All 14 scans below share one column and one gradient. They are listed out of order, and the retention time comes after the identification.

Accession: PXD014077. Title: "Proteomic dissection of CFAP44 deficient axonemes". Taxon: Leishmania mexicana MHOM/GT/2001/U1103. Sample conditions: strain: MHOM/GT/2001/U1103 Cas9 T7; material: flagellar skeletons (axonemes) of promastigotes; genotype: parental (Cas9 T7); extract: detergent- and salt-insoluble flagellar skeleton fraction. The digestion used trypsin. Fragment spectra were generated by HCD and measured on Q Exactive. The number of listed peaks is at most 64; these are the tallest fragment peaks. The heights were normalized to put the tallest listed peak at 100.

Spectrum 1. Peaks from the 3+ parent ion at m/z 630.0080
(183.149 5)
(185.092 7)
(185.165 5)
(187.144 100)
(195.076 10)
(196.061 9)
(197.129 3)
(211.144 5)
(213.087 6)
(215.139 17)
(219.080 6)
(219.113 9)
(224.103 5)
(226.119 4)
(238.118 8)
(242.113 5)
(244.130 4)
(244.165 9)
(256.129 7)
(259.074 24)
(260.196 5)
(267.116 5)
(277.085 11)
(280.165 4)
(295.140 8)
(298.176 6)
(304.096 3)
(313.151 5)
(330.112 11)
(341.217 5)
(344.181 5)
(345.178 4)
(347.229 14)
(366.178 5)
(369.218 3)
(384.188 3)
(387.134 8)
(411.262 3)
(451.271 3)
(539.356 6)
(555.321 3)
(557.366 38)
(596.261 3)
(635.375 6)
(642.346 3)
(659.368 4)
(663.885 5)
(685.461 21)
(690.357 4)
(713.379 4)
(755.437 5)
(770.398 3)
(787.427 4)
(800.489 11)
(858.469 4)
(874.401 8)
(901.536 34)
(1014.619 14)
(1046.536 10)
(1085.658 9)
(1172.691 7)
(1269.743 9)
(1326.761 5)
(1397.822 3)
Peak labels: 260.196 y2, 347.229 y3, 557.366 y5, 685.461 y6, 800.489 y7, 901.536 y8, 451.271 y8^2+, 1014.619 y9, 1085.658 y10, 1172.691 y11, 1269.743 y12, 635.375 y12^2+, 1326.761 y13, 663.885 y13^2+, 215.139 b2, 344.181 b3, 874.401 b9, 539.356 y5-18, 197.129 b2-18, 187.144 a2, 183.149 internal PI-28, 185.092 internal PS, 211.144 internal PI, 219.080 internal M(+15.99)A, 224.103 internal GPS-18, 226.119 internal AGP, 238.118 internal PSA-18, 242.113 internal GPS, 244.130 internal DK, 256.129 internal PSA, 259.074 internal EM(+15.99)-18, 277.085 internal EM(+15.99), 280.165 internal PIS-18, 298.176 internal PIS, 313.151 internal AGPS, 345.178 internal TDK, 411.262 internal PISL
Assignment: TIEM(+15.99)AGPSAITDKPISLK (secure, 99%)
tR = 42.7 min

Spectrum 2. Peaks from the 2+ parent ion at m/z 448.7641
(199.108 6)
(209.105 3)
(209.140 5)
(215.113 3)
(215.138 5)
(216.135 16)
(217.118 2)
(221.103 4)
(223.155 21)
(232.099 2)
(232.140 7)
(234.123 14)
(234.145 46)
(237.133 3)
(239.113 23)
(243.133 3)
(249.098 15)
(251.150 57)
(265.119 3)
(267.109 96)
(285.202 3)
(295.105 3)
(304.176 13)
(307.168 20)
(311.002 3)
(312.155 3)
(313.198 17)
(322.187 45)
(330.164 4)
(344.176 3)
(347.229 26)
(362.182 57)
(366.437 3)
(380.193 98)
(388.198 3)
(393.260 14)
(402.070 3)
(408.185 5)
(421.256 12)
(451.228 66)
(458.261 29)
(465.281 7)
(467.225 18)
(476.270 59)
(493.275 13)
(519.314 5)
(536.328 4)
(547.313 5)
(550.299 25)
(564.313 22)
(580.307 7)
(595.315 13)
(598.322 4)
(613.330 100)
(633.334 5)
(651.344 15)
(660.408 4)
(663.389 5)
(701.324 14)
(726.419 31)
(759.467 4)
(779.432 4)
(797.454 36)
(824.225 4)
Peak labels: 234.145 y2, 347.229 y3, 476.270 y4, 613.330 y5, 307.168 y5^2+, 726.419 y6, 797.454 y7, 421.256 b4, 550.299 b5, 663.389 b6, 216.135 y2-18, 217.118 y2-17, 458.261 y4-18, 595.315 y5-18, 393.260 a4, 312.155 internal ELS-18, 322.187 internal ALH, 330.164 internal ELS, 362.182 internal LHE-18, 380.193 internal LHE, 451.228 internal ALHE, 467.225 internal HELS, 493.275 internal LHEL
Assignment: VALHELSK (secure, 99%)
tR = 21.8 min

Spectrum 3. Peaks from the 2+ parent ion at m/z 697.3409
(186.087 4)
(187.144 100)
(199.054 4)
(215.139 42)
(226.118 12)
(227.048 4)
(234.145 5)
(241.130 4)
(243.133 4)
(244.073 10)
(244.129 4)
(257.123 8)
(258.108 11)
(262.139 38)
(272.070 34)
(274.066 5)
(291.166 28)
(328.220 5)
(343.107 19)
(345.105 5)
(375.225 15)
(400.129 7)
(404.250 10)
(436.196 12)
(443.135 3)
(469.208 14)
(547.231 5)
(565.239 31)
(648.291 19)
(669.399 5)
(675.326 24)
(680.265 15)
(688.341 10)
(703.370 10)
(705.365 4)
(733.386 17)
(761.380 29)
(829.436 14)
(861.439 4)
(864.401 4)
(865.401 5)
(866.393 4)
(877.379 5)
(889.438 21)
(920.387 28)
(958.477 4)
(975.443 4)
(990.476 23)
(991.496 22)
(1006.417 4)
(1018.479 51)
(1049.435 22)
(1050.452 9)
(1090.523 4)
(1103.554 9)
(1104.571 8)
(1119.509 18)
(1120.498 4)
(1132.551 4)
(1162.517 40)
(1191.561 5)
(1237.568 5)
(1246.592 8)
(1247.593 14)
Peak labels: 436.196 y3, 565.239 y4, 680.265 y5, 469.208 y7^2+, 215.139 b2, 328.220 b3, 829.436 b7, 958.477 b8, 547.231 y4-18, 920.387 y7-17, 1049.435 y8-17, 1162.517 y9-17, 187.144 a2, 688.341 precursor-18^2+
Assignment: TILETRDEC(+57.02)TR (secure, 99%)
tR = 21.6 min

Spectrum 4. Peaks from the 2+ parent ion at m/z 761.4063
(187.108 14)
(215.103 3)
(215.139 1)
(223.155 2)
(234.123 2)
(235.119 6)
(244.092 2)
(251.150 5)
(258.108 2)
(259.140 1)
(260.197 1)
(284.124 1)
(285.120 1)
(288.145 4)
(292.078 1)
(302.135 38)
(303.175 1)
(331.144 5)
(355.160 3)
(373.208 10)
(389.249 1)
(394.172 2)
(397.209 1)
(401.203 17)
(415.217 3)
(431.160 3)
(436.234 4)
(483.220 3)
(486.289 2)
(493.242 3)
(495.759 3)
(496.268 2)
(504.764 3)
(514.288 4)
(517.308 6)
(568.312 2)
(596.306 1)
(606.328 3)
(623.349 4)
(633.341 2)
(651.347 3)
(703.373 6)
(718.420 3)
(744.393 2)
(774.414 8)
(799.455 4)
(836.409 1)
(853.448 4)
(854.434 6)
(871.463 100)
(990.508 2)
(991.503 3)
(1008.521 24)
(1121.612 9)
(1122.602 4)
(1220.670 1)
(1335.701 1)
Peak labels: 389.249 y3, 517.308 y4, 703.373 y6, 774.414 y7, 871.463 y8, 436.234 y8^2+, 1008.521 y9, 504.764 y9^2+, 1121.612 y10, 1220.670 y11, 1335.701 y12, 187.108 b2, 302.135 b3, 401.203 b4, 514.288 b5, 651.347 b6, 259.140 y2-17, 853.448 y8-18, 854.434 y8-17, 990.508 y9-18, 991.503 y9-17, 495.759 y9-18^2+, 284.124 b3-18, 633.341 b6-18, 373.208 a4, 486.289 a5, 623.349 a6, 215.103 internal VD, 215.139 internal LT, 223.155 internal LH-28, 235.119 internal HP, 251.150 internal LH, 258.108 internal EQ, 355.160 internal PAGE, 483.220 internal PAGEQ, 596.306 internal PAGEQL
Assignment: SVDVLHPAGEQLTR (secure, 99%)
tR = 37.1 min

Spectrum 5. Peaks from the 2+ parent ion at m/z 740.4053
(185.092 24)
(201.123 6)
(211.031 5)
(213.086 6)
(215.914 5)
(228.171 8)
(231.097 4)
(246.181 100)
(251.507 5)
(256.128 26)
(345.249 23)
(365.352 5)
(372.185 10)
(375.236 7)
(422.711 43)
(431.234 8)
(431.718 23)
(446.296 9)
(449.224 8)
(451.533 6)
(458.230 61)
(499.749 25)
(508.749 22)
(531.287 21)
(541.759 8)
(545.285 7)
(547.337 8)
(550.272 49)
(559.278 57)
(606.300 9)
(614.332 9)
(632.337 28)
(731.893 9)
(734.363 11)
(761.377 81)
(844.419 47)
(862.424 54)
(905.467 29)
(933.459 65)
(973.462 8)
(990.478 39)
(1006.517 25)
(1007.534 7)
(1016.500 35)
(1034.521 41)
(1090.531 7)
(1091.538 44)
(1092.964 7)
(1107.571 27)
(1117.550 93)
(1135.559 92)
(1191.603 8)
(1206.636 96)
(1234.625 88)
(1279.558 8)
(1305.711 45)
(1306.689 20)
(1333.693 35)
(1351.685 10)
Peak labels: 246.181 y2, 345.249 y3, 446.296 y4, 531.287 b5, 632.337 b6, 761.377 b7, 862.424 b8, 431.718 b8^2+, 933.459 b9, 1135.559 b11, 1234.625 b12, 1333.693 b13, 228.171 y2-18, 372.185 b7-18^2+, 844.419 b8-18, 422.711 b8-18^2+, 458.230 b9-18^2+, 1016.500 b10-18, 508.749 b10-18^2+, 1117.550 b11-18, 559.278 b11-18^2+, 905.467 a9, 1206.636 a12, 731.893 precursor-17^2+, 201.123 internal TV, 213.086 internal TE-18, 231.097 internal TE
Assignment: RATTTTETATTVVK (secure, 99%)
tR = 18.8 min

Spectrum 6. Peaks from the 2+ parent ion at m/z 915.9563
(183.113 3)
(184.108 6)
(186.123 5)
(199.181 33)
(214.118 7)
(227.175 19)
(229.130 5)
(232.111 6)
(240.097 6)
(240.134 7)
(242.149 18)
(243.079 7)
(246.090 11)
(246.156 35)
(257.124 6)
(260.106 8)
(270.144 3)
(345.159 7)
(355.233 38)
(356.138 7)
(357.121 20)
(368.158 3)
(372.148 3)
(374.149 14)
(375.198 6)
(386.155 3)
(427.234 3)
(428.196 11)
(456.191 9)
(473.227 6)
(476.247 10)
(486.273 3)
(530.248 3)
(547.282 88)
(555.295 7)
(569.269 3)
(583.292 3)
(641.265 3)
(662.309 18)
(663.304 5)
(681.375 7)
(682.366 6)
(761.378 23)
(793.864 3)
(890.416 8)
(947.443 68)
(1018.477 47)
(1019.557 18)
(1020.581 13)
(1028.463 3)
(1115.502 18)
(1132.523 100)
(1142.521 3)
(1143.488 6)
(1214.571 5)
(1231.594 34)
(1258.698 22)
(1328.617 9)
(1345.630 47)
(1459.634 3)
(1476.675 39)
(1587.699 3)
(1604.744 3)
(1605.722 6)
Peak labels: 246.156 y2, 375.198 y3, 476.247 y4, 547.282 y5, 662.309 y6, 761.378 y7, 890.416 y8, 947.443 y9, 1018.477 y10, 1132.523 y11, 1231.594 y12, 1345.630 y13, 1476.675 y14, 1604.744 y15, 227.175 b2, 355.233 b3, 486.273 b4, 229.130 y2-17, 1115.502 y11-17, 1214.571 y12-17, 1328.617 y13-17, 1459.634 y14-17, 1587.699 y15-17, 793.864 y15-18^2+, 583.292 b5-17, 681.375 b6-18, 199.181 a2, 186.123 internal NV-28, 214.118 internal NV, 232.111 internal QM-28, 242.149 internal LQ, 246.090 internal MN, 260.106 internal QM, 345.159 internal MNV, 372.148 internal NAGE, 374.149 internal QMN
Assignment: LLQMNVNAGEVDATEAR (secure, 99%)
tR = 46.7 min

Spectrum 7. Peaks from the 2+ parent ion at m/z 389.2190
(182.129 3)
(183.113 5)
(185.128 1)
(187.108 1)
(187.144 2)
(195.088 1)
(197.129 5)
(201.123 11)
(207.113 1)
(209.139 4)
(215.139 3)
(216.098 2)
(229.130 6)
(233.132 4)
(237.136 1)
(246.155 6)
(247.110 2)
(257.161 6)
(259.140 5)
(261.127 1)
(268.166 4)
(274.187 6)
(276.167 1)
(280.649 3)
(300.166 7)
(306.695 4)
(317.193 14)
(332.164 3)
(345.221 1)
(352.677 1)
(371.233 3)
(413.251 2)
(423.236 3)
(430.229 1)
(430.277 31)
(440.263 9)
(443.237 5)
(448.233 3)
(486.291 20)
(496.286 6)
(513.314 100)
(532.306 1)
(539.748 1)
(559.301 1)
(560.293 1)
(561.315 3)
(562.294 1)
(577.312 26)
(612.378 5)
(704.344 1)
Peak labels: 246.155 y2, 317.193 y3, 430.277 y4, 577.312 y5, 201.123 b2, 229.130 y2-17, 300.166 y3-17, 413.251 y4-17, 513.314 y5-64, 280.649 y5-17^2+, 612.378 y6-64, 183.113 b2-18, 443.237 b4-18, 332.164 internal M(+15.99)LA
Assignment: TVM(+15.99)LAAR (secure, 99%)
tR = 21.7 min

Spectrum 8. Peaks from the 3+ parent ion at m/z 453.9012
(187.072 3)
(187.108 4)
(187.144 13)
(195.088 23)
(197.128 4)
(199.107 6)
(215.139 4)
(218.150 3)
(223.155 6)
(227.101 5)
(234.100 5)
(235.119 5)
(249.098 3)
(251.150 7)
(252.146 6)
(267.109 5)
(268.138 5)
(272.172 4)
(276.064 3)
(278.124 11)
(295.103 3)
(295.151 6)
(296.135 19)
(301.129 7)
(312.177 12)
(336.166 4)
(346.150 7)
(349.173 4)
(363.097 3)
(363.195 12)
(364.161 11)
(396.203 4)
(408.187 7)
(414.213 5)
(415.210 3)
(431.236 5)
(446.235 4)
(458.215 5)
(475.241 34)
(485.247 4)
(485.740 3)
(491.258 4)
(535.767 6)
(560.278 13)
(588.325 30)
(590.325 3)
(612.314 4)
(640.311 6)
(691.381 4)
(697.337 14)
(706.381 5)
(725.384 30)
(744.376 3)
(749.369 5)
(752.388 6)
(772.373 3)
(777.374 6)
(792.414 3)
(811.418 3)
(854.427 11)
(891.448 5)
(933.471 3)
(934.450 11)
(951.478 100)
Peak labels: 312.177 y2, 475.241 y3, 588.325 y4, 725.384 y5, 363.195 y5^2+, 854.427 y6, 951.478 y7, 215.139 b2, 772.373 b7, 295.151 y2-17, 458.215 y3-17, 933.471 y7-18, 934.450 y7-17, 535.767 y8-18^2+, 197.128 b2-18, 187.144 a2, 744.376 a7, 195.088 internal GH, 199.107 internal PE-28, 223.155 internal HL-28, 227.101 internal PE, 235.119 internal HP, 249.098 internal EH-18, 251.150 internal HL, 267.109 internal EH, 278.124 internal TGH-18, 296.135 internal TGH, 301.129 internal YH, 346.150 internal HPE-18, 364.161 internal HPE, 414.213 internal HLY, 640.311 internal PEHLY
Assignment: LTGHPEHLYHR (secure, 99%)
tR = 16.8 min

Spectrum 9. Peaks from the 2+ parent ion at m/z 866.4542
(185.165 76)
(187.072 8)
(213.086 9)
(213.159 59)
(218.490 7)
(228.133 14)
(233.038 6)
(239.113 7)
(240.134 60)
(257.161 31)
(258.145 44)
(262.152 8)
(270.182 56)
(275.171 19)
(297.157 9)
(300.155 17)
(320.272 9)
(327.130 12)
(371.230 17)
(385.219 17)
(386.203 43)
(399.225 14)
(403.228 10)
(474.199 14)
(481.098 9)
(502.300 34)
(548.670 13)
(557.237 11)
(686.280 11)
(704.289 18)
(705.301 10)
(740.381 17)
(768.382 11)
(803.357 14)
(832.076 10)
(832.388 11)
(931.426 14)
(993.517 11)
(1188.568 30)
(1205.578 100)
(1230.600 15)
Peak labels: 275.171 y2, 403.228 y3, 502.300 y4, 1205.578 y10, 213.159 b2, 270.182 b3, 399.225 b4, 1230.600 b11, 257.161 y2-18, 258.145 y2-17, 385.219 y3-18, 386.203 y3-17, 1188.568 y10-17, 185.165 a2, 371.230 a4, 187.072 internal GE, 213.086 internal PD, 228.133 internal VQ, 300.155 internal LGE, 327.130 internal PDN, 474.199 internal PDNF, 704.289 internal PDNFTE
Assignment: VLGEKPDNFTEVQQK (secure, 99%)
tR = 31.7 min

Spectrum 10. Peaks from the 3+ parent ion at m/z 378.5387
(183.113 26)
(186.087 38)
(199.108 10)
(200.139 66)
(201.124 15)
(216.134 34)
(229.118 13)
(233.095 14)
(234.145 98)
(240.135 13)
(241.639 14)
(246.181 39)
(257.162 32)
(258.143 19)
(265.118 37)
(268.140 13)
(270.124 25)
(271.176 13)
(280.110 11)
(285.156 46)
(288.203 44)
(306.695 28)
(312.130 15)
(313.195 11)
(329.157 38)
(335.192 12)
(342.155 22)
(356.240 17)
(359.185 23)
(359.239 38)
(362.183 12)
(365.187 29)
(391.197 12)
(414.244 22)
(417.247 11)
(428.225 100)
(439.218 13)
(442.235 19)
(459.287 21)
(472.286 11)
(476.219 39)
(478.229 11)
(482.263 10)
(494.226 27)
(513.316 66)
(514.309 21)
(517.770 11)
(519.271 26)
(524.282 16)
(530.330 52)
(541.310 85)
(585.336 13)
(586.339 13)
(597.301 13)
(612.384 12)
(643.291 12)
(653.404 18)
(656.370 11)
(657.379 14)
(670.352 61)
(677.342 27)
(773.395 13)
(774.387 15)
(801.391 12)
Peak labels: 234.145 y2, 365.187 y3, 494.226 y4, 517.770 y9^2+, 313.195 b3, 428.225 b4, 541.310 b5, 216.134 y2-18, 476.219 y4-18, 524.282 b5-17, 513.316 a5, 329.157 internal GRD
Assignment: VGRDLVEMSK (secure, 99%)
tR = 26.3 min

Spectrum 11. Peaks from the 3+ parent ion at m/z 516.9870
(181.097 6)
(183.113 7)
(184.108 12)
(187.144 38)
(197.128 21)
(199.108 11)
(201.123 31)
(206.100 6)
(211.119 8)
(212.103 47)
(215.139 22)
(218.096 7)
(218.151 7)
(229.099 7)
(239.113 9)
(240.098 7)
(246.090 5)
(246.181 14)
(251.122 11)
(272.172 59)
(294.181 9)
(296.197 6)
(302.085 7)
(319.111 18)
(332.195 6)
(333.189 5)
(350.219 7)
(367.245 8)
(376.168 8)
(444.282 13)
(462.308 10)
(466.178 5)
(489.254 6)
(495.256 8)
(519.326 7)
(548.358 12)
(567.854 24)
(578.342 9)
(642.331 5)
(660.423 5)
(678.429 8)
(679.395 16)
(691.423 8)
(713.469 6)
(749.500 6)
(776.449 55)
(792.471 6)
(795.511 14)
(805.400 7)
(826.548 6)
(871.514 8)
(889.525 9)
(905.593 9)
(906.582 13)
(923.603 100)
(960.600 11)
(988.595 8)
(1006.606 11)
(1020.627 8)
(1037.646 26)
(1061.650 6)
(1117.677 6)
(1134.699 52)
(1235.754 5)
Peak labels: 246.181 y2, 444.282 y4, 713.469 y6, 826.548 y7, 923.603 y8, 462.308 y8^2+, 1037.646 y9, 519.326 y9^2+, 1134.699 y10, 567.854 y10^2+, 1235.754 y11, 215.139 b2, 905.593 y8-18, 906.582 y8-17, 1020.627 y9-17, 1117.677 y10-17, 197.128 b2-18, 296.197 b3-18, 187.144 a2, 181.097 internal TP-18, 183.113 internal TV-18, 184.108 internal PN-28, 199.108 internal TP, 201.123 internal TV, 212.103 internal PN, 367.245 internal PLR, 578.342 internal PNPLR, 678.429 internal PLRLPT, 691.423 internal PNPLRL
Assignment: LTVTPNPLRLPTVK (secure, 99%)
tR = 53.3 min

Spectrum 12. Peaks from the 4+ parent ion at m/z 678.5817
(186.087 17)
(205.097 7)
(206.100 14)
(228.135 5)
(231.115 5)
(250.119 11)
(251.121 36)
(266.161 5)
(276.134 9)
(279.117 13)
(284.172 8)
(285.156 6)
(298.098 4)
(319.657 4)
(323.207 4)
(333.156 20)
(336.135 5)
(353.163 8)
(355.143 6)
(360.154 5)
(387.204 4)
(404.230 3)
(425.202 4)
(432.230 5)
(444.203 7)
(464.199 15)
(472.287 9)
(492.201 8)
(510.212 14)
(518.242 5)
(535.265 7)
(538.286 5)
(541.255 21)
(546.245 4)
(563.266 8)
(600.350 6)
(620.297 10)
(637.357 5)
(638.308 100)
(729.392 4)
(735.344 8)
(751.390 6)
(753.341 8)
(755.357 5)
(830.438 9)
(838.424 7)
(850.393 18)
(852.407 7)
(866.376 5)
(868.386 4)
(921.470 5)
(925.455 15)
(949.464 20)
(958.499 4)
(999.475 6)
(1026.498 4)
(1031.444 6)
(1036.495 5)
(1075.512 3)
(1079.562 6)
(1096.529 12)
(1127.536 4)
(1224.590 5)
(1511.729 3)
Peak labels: 284.172 y2, 444.203 y3, 541.255 y4, 638.308 y5, 319.657 y5^2+, 751.390 y6, 838.424 y7, 925.455 y8, 1026.498 y18^2+, 279.117 b2, 336.135 b3, 464.199 b4, 563.266 b5, 1511.729 b14, 266.161 y2-18, 1036.495 y9-17, 251.121 a2, 186.087 internal GQ, 205.097 internal FG, 228.135 internal QV, 276.134 internal FQ, 285.156 internal GQV, 298.098 internal C(+57.02)H, 323.207 internal PPK, 333.156 internal FGQ, 355.143 internal PPC(+57.02), 492.201 internal PPC(+57.02)H
Assignment: MFGQVPPPKEGEDVFQSSLPPC(+57.02)HK (secure, 99%)
tR = 49.6 min

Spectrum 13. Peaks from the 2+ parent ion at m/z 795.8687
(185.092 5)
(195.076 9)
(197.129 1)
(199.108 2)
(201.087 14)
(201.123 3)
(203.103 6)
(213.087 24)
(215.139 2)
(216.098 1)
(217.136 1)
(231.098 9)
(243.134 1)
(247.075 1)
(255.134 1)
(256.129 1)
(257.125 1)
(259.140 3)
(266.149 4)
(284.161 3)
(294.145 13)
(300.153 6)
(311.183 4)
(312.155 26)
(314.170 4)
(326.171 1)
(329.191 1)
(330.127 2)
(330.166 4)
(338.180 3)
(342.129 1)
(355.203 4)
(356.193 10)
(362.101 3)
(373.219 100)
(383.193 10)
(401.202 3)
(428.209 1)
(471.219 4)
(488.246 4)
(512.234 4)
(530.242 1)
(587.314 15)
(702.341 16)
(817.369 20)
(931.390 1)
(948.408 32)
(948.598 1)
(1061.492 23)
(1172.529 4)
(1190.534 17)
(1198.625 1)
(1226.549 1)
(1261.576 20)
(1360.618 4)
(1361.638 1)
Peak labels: 373.219 y3, 488.246 y4, 587.314 y5, 702.341 y6, 817.369 y7, 948.408 y8, 1061.492 y9, 1190.534 y10, 1261.576 y11, 231.098 b2, 330.166 b3, 401.202 b4, 530.242 b5, 259.140 y2-17, 356.193 y3-17, 471.219 y4-17, 931.390 y8-17, 1172.529 y10-18, 213.087 b2-18, 312.155 b3-18, 383.193 b4-18, 512.234 b5-18, 203.103 a2, 199.108 internal PT, 201.087 internal AE, 201.123 internal TV, 215.139 internal EL-28, 243.134 internal EL, 247.075 internal MD, 300.153 internal VAE, 314.170 internal AEL, 330.127 internal DDV, 362.101 internal MDD
Assignment: ETVAELMDDVDPTR (secure, 99%)
tR = 60.1 min

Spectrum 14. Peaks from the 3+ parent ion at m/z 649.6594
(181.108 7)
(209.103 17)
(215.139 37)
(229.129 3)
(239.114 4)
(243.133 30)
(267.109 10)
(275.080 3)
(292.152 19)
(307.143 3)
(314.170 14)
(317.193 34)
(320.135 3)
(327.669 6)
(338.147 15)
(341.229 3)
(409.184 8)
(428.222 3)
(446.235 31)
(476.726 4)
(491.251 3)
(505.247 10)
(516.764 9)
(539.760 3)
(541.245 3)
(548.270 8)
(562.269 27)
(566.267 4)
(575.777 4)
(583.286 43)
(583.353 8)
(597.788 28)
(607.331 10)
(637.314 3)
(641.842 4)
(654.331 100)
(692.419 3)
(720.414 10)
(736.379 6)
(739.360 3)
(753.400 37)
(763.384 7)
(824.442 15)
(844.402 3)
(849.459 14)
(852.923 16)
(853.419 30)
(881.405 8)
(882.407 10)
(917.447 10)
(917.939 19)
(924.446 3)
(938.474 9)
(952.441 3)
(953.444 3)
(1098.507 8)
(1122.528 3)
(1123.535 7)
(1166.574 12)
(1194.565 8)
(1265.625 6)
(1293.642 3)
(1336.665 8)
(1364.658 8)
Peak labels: 317.193 y3, 446.235 y4, 292.152 y5^2+, 654.331 y6, 327.669 y6^2+, 753.400 y7, 824.442 y8, 938.474 y9, 1098.507 y10, 852.923 y15^2+, 917.447 y16^2+, 243.133 b2, 314.170 b3, 583.353 b5, 720.414 b6, 849.459 b7, 505.247 b8^2+, 1123.535 b9, 562.269 b9^2+, 1194.565 b10, 597.788 b10^2+, 1293.642 b11, 1364.658 b12, 229.129 y2-17, 428.222 y4-18, 566.267 y5-17, 736.379 y7-17, 541.245 y10-17^2+, 844.402 y15-17^2+, 215.139 a2, 692.419 a6, 1166.574 a10, 181.108 internal AH-28, 209.103 internal AH, 239.114 internal HE-28, 267.109 internal HE, 275.080 internal C(+57.02)N, 320.135 internal AHE-18, 338.147 internal AHE, 341.229 internal ALR, 409.184 internal AHEA, 853.419 y15^2+ M+1
Assignment: LEALRHEC(+57.02)NAVAHEAAR (secure, 99%)
tR = 21.2 min